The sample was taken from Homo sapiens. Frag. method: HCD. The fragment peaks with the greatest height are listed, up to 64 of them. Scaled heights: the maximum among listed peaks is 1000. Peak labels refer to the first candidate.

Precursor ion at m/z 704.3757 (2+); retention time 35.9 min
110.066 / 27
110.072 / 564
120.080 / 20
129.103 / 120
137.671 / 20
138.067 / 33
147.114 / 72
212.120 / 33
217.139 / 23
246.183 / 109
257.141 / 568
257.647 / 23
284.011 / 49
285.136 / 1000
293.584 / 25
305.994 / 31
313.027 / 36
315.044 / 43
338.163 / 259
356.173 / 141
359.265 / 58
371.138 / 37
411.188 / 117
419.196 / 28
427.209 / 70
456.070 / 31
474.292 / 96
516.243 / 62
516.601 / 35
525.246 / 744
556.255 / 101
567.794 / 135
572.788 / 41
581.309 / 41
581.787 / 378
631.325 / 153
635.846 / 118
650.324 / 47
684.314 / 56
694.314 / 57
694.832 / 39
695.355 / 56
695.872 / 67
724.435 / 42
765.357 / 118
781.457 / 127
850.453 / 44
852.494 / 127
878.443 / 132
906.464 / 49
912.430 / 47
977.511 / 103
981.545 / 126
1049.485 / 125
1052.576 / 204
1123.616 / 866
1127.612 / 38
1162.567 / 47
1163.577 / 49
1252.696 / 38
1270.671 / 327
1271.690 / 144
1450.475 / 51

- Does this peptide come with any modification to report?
  No, nothing to report.

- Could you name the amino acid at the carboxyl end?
  K, that is, lysine.

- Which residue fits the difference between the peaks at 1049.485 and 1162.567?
  The gap amounts to 113.082; the matching residue is leucine or isoleucine (L/I) at residue mass 113.084.

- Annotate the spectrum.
  y1 (147.11) | y2 (246.18) | y3 (359.27) | y4 (474.29) | y6 (724.44) | y7 (781.46) | y8 (852.49) | y9 (981.55) | y10 (1052.58) | y11 (1123.62) | y12 (1270.67) | y12^2+ (635.85) | b2 (285.14) | b3 (356.17) | b4 (427.21) | b5 (556.26) | b7 (684.31) | b8^2+ (411.19) | b10 (1049.49) | b10^2+ (525.25) | b11 (1162.57) | b11^2+ (581.79) | b12^2+ (631.33) | y1-H2O (129.10) | b3-H2O (338.16) | b10-H2O^2+ (516.24) | b11-H2O^2+ (572.79) | a2 (257.14) | int(FAAE) (419.20) | immonium H (110.07) | immonium F (120.08) | b11 M+1 (1163.58)

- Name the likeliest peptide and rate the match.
  HFAAEAGHIDIVK 0.99

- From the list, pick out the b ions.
  b2, b3, b4, b5, b7, b8, b10, b11 and b12.

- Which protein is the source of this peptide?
  Protein fem-1 homolog B (FEM1B, Q9UK73), residues 192 to 204.

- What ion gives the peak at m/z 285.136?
  mz=285.136; ion=b2; description=the first 2 residues (HF), charge 1+